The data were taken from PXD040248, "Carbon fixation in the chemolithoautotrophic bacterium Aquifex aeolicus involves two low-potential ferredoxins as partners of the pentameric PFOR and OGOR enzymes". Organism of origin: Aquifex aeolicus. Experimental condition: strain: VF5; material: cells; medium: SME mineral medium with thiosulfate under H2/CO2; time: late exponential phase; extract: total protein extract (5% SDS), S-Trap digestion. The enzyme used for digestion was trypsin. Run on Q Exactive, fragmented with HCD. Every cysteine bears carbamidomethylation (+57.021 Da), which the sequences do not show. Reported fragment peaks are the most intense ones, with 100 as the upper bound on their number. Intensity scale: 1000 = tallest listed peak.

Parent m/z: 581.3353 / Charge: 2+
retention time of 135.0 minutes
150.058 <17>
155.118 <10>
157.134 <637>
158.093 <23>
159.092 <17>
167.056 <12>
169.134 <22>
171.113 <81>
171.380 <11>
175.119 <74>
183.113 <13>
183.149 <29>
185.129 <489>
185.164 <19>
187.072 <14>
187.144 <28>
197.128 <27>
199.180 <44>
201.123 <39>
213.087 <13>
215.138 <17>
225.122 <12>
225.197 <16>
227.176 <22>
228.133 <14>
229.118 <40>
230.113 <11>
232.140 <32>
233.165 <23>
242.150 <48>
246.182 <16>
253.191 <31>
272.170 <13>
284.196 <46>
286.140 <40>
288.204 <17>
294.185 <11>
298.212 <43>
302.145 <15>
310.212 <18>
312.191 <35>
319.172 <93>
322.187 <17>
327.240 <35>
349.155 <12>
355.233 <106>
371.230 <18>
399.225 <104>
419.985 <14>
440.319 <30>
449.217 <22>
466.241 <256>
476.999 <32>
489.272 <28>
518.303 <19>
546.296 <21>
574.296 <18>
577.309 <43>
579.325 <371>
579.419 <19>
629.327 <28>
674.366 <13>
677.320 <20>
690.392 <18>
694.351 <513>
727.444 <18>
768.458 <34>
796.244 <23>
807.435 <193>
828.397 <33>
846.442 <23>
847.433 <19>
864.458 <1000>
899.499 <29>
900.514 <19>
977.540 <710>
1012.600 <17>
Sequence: AILGLDIFSGR (confident)
PTMs: none
Chemical formula: C53H88N14O15
Monoisotopic mass: 1160.6554 Da
Precursor error: +0.6 ppm
Explained intensity: 84%
Cleavages seen: 9 of 10
Taxon: Aquifex aeolicus
Neutral mass: 1160.656 Da
Cleavage: one end was not made by the enzyme
Order not fixed by the main ion series: A1-I2
Interpreted peaks: 175.119 is y1+; 232.140 is y2+; 319.172 is y3+; 466.241 is y4+; 579.325 is y5+; 694.351 is y6+; 807.435 is y7+; 864.458 is y8+; 977.540 is y9+; 489.272 is y9++; 185.129 is b2+; 298.212 is b3+; 355.233 is b4+; 158.093 is y1-NH3+; 302.145 is y3-NH3+; 449.217 is y4-NH3+; 677.320 is y6-NH3+; 846.442 is y8-H2O+; 847.433 is y8-NH3+; 157.134 is a2+; 327.240 is a4+; 171.113 is int. LG; 199.180 is int. IL-CO; 201.123 is int. LD-CO; 227.176 is int. IL; 229.118 is int. LD; 284.196 is int. ILG; 286.140 is int. GLD; 399.225 is int. LGLD